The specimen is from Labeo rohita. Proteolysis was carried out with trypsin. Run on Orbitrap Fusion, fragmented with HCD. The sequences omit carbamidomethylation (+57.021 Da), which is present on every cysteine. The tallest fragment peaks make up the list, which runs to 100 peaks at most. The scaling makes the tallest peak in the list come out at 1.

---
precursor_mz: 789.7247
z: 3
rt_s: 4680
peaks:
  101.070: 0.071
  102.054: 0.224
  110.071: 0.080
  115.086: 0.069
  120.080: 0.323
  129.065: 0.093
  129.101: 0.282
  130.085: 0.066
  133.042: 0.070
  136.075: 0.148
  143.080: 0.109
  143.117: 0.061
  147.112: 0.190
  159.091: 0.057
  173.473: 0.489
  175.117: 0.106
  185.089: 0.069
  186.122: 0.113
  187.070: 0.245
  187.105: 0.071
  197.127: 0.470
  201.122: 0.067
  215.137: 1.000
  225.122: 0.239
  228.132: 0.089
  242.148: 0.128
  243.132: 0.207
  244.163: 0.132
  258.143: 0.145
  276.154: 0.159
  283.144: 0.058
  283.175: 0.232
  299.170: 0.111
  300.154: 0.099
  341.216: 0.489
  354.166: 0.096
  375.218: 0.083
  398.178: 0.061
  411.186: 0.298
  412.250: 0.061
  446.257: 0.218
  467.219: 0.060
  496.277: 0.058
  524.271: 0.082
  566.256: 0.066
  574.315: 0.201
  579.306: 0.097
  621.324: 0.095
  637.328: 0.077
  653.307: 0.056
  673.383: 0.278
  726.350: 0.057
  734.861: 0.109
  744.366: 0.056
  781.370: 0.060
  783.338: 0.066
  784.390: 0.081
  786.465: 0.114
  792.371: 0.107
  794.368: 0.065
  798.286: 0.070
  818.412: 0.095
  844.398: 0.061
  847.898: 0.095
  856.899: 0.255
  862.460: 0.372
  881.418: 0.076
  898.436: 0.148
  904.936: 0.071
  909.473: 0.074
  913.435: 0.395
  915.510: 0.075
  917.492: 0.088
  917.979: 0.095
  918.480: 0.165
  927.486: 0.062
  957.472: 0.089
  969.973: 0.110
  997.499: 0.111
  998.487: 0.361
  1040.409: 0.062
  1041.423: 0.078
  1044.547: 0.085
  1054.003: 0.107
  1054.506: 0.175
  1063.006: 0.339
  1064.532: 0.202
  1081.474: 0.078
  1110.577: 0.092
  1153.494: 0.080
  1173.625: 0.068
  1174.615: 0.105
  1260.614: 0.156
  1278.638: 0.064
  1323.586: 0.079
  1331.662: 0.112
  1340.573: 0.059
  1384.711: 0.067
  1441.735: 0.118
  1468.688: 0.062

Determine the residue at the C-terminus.
K, that is, lysine.

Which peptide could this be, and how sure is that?
EIEGLIEDHASEEEIVQAVEK [0.99]

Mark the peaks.
101.070 = imm Q, 102.054 = a1, 110.071 = imm H, 129.101 = y1-H2O, 130.085 = y1-NH3, 147.112 = y1, 187.070 = internal EG, 215.137 = a2, 225.122 = b2-H2O, 228.132 = internal VQ, 243.132 = b2, 258.143 = y2-H2O, 276.154 = y2, 299.170 = internal VQA, 300.154 = internal IEG, 341.216 = internal IVQ, 354.166 = b3-H2O, 375.218 = y3, 411.186 = b4-H2O, 412.250 = internal IVQA, 446.257 = y4, 524.271 = b5-H2O, 574.315 = y5, 673.383 = y6, 726.350 = y13-NH3²⁺, 734.861 = y13²⁺, 784.390 = b7, 786.465 = y7, 792.371 = y14²⁺, 856.899 = y15²⁺, 881.418 = b8-H2O, 904.936 = y16-NH3²⁺, 913.435 = y16²⁺, 915.510 = y8, 969.973 = y17²⁺, 998.487 = y18²⁺, 1044.547 = y9, 1054.003 = y19-H2O²⁺, 1054.506 = y19-NH3²⁺, 1063.006 = y19²⁺, 1260.614 = y11, 1323.586 = b12, 1331.662 = y12

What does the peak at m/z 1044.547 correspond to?
mz=1044.547; ion=y9; description=the last 9 residues (EEIVQAVEK), charge 1+

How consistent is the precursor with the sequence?
The m/z should be 789.7236 in theory, so the error is +1.4 ppm.